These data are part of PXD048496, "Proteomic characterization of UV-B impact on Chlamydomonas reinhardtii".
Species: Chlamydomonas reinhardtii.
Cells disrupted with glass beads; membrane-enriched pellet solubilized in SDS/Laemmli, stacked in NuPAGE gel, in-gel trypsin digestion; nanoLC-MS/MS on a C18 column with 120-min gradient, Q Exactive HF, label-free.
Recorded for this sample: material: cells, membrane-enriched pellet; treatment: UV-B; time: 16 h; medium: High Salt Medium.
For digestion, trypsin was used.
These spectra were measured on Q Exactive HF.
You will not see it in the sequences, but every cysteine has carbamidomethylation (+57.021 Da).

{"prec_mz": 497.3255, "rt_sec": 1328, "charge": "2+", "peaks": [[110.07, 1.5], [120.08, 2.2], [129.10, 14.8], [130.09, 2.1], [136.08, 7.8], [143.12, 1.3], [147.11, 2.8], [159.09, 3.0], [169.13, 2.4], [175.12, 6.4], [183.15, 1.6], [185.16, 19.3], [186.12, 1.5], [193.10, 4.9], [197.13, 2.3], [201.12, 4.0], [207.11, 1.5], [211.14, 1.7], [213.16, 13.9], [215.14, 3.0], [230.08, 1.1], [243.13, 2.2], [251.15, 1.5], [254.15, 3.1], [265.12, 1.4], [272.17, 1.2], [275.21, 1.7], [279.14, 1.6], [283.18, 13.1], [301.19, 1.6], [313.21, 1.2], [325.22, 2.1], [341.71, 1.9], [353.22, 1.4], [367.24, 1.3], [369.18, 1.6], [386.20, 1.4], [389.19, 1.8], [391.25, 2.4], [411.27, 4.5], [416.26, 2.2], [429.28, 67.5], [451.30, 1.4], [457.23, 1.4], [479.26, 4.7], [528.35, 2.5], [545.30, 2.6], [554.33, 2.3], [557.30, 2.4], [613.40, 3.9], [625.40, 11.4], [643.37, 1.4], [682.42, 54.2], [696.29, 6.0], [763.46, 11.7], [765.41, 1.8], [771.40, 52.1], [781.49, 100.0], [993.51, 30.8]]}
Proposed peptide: LVVGPVPGKK (prob. 0.99)
Modified residues: none | Elemental formula: C47H84N12O11 | Mass error: -1.8 ppm | Intensity explained: 64% | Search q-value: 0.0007 | From protein: Cytochrome f (petA, P23577) | Position in protein: 144-153 | Species: Chlamydomonas reinhardtii | Stretches of unproven order: L1-V2, P7-G8
Peak annotations:
* 147.11 = y1 +K
* 275.21 = y2 +K
* 429.28 = y4 +PG
* 528.35 = y5 +V
* 625.40 = y6 +P
* 313.21 = y6 2+
* 682.42 = y7 +G
* 341.71 = y7 2+
* 781.49 = y8 +V
* 391.25 = y8 2+
* 213.16 = b2 +LV
* 129.10 = y1-H2O
* 130.09 = y1-NH3
* 411.27 = y4-H2O
* 185.16 = a2
* 169.13 = int(PV-CO)
* 186.12 = int(GK)
* 197.13 = int(PV)
* 254.15 = int(VGP)
* 283.18 = int(PGK)
* 353.22 = int(VVGP)